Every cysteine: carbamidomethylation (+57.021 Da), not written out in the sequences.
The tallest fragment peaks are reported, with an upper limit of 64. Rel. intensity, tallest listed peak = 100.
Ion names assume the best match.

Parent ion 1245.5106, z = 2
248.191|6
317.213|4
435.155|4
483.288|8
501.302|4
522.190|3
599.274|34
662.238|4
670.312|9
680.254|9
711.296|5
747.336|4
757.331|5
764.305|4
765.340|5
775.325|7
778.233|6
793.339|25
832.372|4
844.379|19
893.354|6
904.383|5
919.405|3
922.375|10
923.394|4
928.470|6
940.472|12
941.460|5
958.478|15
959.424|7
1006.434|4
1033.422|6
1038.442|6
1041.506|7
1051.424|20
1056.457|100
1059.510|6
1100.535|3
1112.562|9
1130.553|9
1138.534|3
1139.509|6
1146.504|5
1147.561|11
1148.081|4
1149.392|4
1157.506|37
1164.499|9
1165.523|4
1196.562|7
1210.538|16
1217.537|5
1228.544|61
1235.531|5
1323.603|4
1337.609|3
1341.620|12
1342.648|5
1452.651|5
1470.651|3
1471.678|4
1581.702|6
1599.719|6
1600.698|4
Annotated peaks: {"y2 +PK(+4)": 248.191, "y5 +PSS(ph)": 599.274, "y6 +A": 670.312, "y7 +S": 757.331, "y8 +S": 844.379, "y10 +PD": 1056.457, "y11 +T": 1157.506, "y12 +A": 1228.544, "y13 +I": 1341.620, "y14 +E": 1470.651, "y15 +E": 1599.719, "b7": 778.233, "b10 +IEE": 1149.392, "y3-H3PO4": 317.213, "y5-H3PO4": 501.302, "y10-H3PO4": 958.478, "y10-H2O": 1038.442, "y11-H3PO4": 1059.510, "y11-H2O": 1139.509, "y12-H3PO4": 1130.553, "y12-H2O": 1210.538, "y13-H2O": 1323.603, "y14-H2O": 1452.651, "y15-H2O": 1581.702, "b7-H3PO4": 680.254, "b8-H3PO4": 793.339, "b9-H3PO4": 922.375, "b10-H3PO4": 1051.424, "b11-H3PO4": 1164.499, "b12-H3PO4": 1235.531}
Suggested sequence: SASS(ph)YSDIEEIATPDSSAPSS(ph)PK(+4), long shot; SAS(ph)SYSDIEEIATPDSSAPSS(ph)PK(+4), long shot; S(ph)ASSYSDIEEIATPDSSAPSS(ph)PK(+4), long shot; SASSYS(ph)DIEEIATPDSSAPSS(ph)PK(+4), long shot
Source protein: Neuron navigator 1 (NAV1, Q8NEY1); Protein positions: 1233-1255; Taxon: Homo sapiens; Neutral mass: 2489.007 Da

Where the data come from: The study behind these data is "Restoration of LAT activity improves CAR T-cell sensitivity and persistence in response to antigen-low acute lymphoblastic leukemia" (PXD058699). The specimen is from Homo sapiens. The digesting enzyme was trypsin. The spectra were recorded on Q Exactive HF-X. Processing: isotope clusters collapsed and converted to charge 1; other peaks left as measured.